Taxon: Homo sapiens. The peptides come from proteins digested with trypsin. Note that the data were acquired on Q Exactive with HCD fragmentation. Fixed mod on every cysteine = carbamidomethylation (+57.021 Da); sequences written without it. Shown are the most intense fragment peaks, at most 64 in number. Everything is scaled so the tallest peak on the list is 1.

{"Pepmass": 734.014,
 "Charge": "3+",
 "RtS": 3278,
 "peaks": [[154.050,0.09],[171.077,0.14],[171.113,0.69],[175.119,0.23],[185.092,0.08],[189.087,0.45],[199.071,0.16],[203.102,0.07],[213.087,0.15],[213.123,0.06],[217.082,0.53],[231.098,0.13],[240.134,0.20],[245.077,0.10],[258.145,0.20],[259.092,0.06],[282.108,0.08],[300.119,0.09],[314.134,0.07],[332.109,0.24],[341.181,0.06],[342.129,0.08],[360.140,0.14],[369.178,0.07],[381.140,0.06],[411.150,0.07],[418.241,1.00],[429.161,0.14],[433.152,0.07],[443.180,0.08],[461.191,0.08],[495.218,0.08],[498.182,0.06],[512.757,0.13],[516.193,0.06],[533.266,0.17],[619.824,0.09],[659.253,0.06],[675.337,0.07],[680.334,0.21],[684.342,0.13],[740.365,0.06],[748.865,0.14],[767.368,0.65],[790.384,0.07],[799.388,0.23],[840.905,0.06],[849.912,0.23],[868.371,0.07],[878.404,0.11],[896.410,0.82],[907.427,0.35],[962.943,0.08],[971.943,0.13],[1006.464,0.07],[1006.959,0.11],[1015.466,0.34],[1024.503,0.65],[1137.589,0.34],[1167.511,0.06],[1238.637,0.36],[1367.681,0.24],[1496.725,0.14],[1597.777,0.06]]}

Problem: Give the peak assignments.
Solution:
418.241 y4
896.410 y8
171.113 b2
767.368 y7
1024.503 y9
217.082 internal SE
189.087 internal SE-CO
1238.637 y11
907.427 y16^2+
1137.589 y10
1015.466 y18^2+
332.109 internal SED
1367.681 y12
175.119 y1
849.912 y15^2+
799.388 y14^2+
680.334 y6
240.134 b3-H2O
258.145 b3
533.266 y5
199.071 internal SE-H2O
213.087 internal TE-H2O
1496.725 y13
748.865 y13^2+
360.140 internal TEE
512.757 y9^2+
231.098 internal TE
684.342 y12^2+
971.943 y17^2+
878.404 y8-H2O
1006.959 y18-H2O^2+ M+1
245.077 internal ED
619.824 y11^2+
185.092 internal TT-H2O
962.943 y17-H2O^2+
461.191 internal TTEE
342.129 internal TEE-H2O
203.102 internal TT
675.337 y12-H2O^2+
369.178 b4-H2O
790.384 y14-H2O^2+
1006.464 y18-H2O^2+
840.905 y15-H2O^2+
259.092 internal EE
1597.777 y14

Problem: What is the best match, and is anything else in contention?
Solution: GLSEDTTEETLKESFDGSVR, near certain

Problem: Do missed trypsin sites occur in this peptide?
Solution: The peptide has 1, after K12.

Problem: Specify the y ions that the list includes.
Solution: y1, y4, y5, y6, y7, y8, y9, y10, y11, y12, y13, y14, y15, y16, y17 and y18.

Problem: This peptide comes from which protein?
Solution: Nucleolin (NCL, P19338), residues 578 to 597.